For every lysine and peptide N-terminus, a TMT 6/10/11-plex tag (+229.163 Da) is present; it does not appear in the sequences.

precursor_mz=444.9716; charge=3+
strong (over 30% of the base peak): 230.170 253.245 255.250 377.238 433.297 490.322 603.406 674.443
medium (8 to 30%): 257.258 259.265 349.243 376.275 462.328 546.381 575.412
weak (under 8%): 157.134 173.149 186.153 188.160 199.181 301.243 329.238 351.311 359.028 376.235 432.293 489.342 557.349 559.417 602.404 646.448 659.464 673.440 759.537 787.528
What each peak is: {"376.275": "y1", "433.297": "y2", "546.381": "y3", "659.464": "y4", "377.238": "b1", "490.322": "b2", "603.406": "b3", "674.443": "b4", "787.528": "b5", "349.243": "a1", "462.328": "a2", "575.412": "a3", "646.448": "a4", "759.537": "a5", "230.170": "intact tag"}
Leading candidate: FILALLGK [almost certain]
Calculated monoisotopic mass: 1331.8946 Da
Mass error: -1.2 ppm
Cleavages seen: 7 of 7
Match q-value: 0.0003

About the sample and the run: Sampled organism(s): Lathyrus oleraceus subsp. oleraceus. Sample conditions: material: seed protein isolate. The protein sample was treated with trypsin for digestion. What were the spectra measured on? Q Exactive.